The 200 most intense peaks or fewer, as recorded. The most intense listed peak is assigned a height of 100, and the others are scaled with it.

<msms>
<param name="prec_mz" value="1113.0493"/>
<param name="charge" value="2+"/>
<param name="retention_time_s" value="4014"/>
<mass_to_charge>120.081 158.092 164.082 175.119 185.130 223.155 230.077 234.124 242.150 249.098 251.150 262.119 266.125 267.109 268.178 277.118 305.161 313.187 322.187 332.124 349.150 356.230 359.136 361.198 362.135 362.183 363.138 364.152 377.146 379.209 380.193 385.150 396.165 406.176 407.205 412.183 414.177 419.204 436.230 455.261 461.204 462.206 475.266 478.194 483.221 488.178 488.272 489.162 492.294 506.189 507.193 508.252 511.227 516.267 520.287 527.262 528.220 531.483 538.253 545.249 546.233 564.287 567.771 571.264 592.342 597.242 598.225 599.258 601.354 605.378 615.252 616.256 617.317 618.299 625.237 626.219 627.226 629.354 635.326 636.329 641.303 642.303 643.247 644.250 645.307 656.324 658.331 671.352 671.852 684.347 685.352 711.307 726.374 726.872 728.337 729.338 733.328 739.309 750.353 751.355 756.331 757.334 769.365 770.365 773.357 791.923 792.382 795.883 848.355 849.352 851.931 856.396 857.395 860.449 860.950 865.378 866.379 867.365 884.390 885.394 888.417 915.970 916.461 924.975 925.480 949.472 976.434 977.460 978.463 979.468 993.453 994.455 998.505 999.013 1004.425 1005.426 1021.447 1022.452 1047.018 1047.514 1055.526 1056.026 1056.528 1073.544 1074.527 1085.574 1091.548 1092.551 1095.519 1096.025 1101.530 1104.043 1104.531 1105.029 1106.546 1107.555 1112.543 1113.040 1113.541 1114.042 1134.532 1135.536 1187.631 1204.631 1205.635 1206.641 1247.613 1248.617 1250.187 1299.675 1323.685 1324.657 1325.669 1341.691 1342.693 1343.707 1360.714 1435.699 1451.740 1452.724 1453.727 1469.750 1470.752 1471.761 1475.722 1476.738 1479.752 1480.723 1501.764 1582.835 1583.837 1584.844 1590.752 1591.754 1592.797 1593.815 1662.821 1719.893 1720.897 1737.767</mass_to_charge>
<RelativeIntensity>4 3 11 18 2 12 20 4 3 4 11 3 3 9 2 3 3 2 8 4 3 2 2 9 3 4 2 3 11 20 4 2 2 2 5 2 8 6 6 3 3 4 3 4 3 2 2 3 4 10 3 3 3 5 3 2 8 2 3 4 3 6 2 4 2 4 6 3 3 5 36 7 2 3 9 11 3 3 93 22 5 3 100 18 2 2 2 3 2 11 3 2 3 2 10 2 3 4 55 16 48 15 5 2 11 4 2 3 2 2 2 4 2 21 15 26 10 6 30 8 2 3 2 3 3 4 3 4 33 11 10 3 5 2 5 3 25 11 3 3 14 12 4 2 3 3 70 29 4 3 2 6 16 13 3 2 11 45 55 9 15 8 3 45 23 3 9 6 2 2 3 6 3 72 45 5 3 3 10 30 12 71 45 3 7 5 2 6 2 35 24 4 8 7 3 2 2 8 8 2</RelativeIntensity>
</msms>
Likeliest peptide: N[+0.9840]NFEHIQHIIIDDAQNFR
Probability: 85%
Calculated monoisotopic mass: 2224.0661 Da
Explained intensity: 88%
Backbone bonds with an ion: 17 of 17
Source protein: Schlafen family member 5 (SLFN5, Q08AF3)
Protein's organism: Homo sapiens
Residues the ladder does not order: none
Annotation: {"175.119": "y1", "322.187": "y2", "436.230": "y3", "564.287": "y4", "635.326": "y5", "750.353": "y6", "865.378": "y7", "978.463": "y8", "1091.548": "y9", "1204.631": "y10", "1341.691": "y11", "671.352": "y11 2+", "1469.750": "y12", "1582.835": "y13", "791.923": "y13 2+", "1719.893": "y14", "860.449": "y14 2+", "924.975": "y15 2+", "998.505": "y16 2+", "1055.526": "y17 2+", "230.077": "b2", "377.146": "b3", "506.189": "b4", "643.247": "b5", "756.331": "b6", "884.390": "b7", "1021.447": "b8", "1134.532": "b9", "567.771": "b9 2+", "1247.613": "b10", "1475.722": "b12", "1590.752": "b13", "795.883": "b13 2+", "158.092": "y1-NH3", "305.161": "y2-NH3", "419.204": "y3-NH3", "618.299": "y5-NH3", "733.328": "y6-NH3", "848.355": "y7-NH3", "1073.544": "y9-H2O", "1074.527": "y9-NH3", "1323.685": "y11-H2O", "1324.657": "y11-NH3", "1451.740": "y12-H2O", "1452.724": "y12-NH3", "726.374": "y12-H2O 2+", "851.931": "y14-NH3 2+", "915.970": "y15-H2O 2+", "1047.018": "y17-NH3 2+", "359.136": "b3-H2O", "488.178": "b4-H2O", "489.162": "b4-NH3", "625.237": "b5-H2O", "626.219": "b5-NH3", "739.309": "b6-NH3", "867.365": "b7-NH3", "1004.425": "b8-NH3", "349.150": "a3", "478.194": "a4", "615.252": "a5", "728.337": "a6", "856.396": "a7", "993.453": "a8", "1104.043": "parent-H2O 2+", "1104.531": "parent-NH3 2+", "1113.040": "parent 2+", "223.155": "HI-CO internal", "234.124": "NF-CO internal", "242.150": "IQ internal", "249.098": "EH-H2O internal", "251.150": "HI internal", "262.119": "NF internal", "266.125": "QH internal", "267.109": "EH internal", "277.118": "FE internal", "362.183": "EHI-H2O internal", "379.209": "HIQ internal", "380.193": "EHI internal", "396.165": "FEH-H2O internal", "414.177": "FEH internal", "492.294": "IQHI internal", "508.252": "EHIQ internal", "516.267": "HIQH internal", "527.262": "FEHI internal", "528.220": "NFEH internal", "120.081": "imm(F)", "507.193": "b4 isotope", "616.256": "a5 isotope", "627.226": "b5-NH3 isotope", "636.329": "y5 isotope", "644.250": "b5 isotope", "671.852": "y11 2+ isotope", "726.872": "y12-H2O 2+ isotope", "729.338": "a6 isotope", "751.355": "y6 isotope", "757.334": "b6 isotope", "849.352": "y7-NH3 isotope", "857.395": "a7 isotope", "860.950": "y14 2+ isotope", "866.379": "y7 isotope", "885.394": "b7 isotope", "925.480": "y15 2+ isotope", "979.468": "y8 isotope", "994.455": "a8 isotope", "999.013": "y16 2+ isotope", "1005.426": "b8-NH3 isotope", "1022.452": "b8 isotope", "1047.514": "y17-NH3 2+ isotope", "1056.026": "y17 2+ isotope", "1056.528": "y17 2+ 2nd isotope", "1092.551": "y9 isotope", "1105.029": "parent-NH3 2+ isotope", "1113.541": "parent 2+ isotope", "1114.042": "parent 2+ 2nd isotope", "1135.536": "b9 isotope", "1205.635": "y10 isotope", "1206.641": "y10 2nd isotope", "1248.617": "b10 isotope", "1325.669": "y11-NH3 isotope", "1342.693": "y11 isotope", "1343.707": "y11 2nd isotope", "1453.727": "y12-NH3 isotope", "1470.752": "y12 isotope", "1471.761": "y12 2nd isotope", "1476.738": "b12 isotope", "1583.837": "y13 isotope", "1584.844": "y13 2nd isotope", "1591.754": "b13 isotope", "1720.897": "y14 isotope"}

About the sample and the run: Sample species: Homo sapiens. Sample conditions: clinical group: histologically normal; time: adult; material: CD4+ T cells; extract: basic reversed-phase peptide fractionation; method: basic reversed-phase fractionation, LTQ Orbitrap Elite; fraction: 07. enzyme=trypsin. Acquired with HCD fragmentation.